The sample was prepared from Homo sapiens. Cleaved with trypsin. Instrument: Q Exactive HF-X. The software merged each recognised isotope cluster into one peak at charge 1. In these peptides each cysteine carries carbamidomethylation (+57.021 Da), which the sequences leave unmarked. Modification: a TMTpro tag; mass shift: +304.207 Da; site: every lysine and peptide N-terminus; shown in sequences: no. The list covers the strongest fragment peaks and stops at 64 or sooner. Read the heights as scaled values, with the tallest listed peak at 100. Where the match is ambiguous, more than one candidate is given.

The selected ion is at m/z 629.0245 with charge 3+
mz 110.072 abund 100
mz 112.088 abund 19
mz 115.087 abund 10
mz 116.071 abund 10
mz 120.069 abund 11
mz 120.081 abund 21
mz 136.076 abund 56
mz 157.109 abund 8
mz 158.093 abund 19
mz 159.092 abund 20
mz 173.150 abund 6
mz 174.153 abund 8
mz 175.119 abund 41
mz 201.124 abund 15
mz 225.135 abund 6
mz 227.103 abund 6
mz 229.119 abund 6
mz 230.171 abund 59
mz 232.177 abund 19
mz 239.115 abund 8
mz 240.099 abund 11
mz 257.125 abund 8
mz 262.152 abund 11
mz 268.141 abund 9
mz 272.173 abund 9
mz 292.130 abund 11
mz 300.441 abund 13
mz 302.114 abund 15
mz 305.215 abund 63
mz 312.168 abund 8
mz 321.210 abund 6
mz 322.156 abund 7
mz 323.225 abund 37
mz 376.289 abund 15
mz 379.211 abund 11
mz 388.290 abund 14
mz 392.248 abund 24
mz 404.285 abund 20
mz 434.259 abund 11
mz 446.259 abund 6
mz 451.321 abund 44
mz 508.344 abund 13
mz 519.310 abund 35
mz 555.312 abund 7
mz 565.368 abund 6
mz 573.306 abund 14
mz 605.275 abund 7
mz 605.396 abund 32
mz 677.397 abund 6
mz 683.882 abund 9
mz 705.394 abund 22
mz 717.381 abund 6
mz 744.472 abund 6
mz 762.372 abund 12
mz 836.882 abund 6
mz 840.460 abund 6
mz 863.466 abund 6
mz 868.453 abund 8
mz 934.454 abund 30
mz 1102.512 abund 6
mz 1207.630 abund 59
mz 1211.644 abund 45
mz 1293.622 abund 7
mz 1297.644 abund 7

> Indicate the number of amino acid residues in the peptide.
10 residues.

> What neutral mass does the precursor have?
The calculation (m/z − 1.00728) × 3 returns 1884.052 Da.

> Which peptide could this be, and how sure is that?
1) VDWYQQRPGK	near certain

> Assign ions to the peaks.
imm. R-NH3 112.09 | imm. Y 136.08 | imm. W 159.09 | whole tag 305.22 | a1 376.29 | b1 404.29 | y1 451.32 | y2 508.34 | b2 519.31 | y3 605.40 | a3 677.40 | y8 2+ 683.88 | b3 705.39 | y4-NH3 744.47 | a4 840.46 | b4 868.45

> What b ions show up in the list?
b1, b2, b3 and b4.

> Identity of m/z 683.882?
At m/z 683.882 the ion is y8 2+, which denotes the last 8 residues (WYQQRPGK), charge 2+.